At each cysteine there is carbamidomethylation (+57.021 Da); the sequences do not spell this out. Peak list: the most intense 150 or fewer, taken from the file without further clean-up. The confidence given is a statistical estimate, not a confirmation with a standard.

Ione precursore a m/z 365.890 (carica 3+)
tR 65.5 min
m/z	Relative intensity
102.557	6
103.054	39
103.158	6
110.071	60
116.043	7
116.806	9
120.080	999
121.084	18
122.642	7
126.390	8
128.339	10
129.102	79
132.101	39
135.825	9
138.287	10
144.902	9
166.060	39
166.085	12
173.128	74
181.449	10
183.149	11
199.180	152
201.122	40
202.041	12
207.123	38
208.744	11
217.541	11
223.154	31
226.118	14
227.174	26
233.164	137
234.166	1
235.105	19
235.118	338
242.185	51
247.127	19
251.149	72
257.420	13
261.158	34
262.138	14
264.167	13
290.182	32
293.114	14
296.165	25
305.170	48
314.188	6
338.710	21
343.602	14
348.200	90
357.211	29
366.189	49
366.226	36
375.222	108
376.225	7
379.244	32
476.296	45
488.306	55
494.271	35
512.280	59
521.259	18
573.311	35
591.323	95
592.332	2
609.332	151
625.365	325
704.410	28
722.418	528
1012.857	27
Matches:
1. FLLPHLKDI, probability 0.99
Modified residues: none
Chemical formula: C54H86N12O12
Calculated monoisotopic mass: 1094.6488 Da
Share of listed intensity explained: 77%
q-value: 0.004
From protein: Nucleolar protein 11 (NOL11, Q9H8H0)
Location: 600-608
Measured neutral mass: 1094.648 Da
Order not fixed by the main ion series: F1-L2
Explained peaks:
ion	m/z
H immonium	110.071
F immonium	120.080
F immonium iso1	121.084
y_1	132.101
int(LL-CO)	199.180
int(PH-CO)	207.123
int(HL-CO)	223.154
int(LL)	227.174
a_2	233.164
a_2 iso1	234.166
int(PH)	235.118
int(LK)	242.185
y_2	247.127
int(HL)	251.149
b_2	261.158
int(LPH)	348.200
y_3-H2O	357.211
y_3	375.222
y_3 iso1	376.225
int(HLK)	379.244
int(PHLK)	476.296
y_4	488.306
int(HLKD)	494.271
int(PHLKD)	591.323
y_5	625.365
y_6-H2O	704.410
y_6	722.418

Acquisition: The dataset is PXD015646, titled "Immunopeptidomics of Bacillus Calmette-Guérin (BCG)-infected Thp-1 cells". Undigested sample; no protease applied. Acquisition was done on Orbitrap Fusion Lumos.